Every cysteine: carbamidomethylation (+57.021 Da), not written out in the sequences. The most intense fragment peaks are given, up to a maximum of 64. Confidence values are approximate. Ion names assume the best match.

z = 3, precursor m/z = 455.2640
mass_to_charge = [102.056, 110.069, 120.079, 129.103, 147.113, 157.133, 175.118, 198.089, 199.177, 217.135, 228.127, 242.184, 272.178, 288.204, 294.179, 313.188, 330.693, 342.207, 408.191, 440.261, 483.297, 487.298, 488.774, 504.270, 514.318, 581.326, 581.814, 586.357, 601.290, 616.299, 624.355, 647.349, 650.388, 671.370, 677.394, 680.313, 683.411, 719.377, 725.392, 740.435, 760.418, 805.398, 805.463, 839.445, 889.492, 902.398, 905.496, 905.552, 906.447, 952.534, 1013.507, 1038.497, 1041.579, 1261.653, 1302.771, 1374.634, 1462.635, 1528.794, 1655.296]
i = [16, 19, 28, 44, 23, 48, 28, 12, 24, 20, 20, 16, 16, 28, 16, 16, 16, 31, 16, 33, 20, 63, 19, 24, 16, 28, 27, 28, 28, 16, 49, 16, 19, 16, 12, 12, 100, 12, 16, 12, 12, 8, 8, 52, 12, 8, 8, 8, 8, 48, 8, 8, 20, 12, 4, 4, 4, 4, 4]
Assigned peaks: 110.069 is immonium H | 157.133 is a2 | 175.118 is y1 | 288.204 is y2 | 313.188 is b3 | 487.298 is y4 | 581.326 is y10-H2O 2+ | 581.814 is y10-NH3 2+ | 624.355 is y5 | 725.392 is y6 | 740.435 is b7 | 839.445 is y7 | 952.534 is y8
Shortlist:
1. ALQVINTHAQLR (confident, 99%)
Formula: C59H102N20O17 | Monoisotopic mass: 1362.7732 Da | Precursor error: -2.2 ppm | Explained intensity: 35% | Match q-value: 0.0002 | Residues whose order the peaks leave open: A1-Q3, A9-Q10

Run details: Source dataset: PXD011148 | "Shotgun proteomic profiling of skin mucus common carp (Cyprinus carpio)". Sample origin: Cyprinus carpio. Sample conditions: material: skin mucus; treatment: Ichthyophthirius multifiliis exposure by cohabitation; time: 1 day post-exposure; group: exposed 1 day. Digestion: trypsin. The peptides were measured on TripleTOF 5600.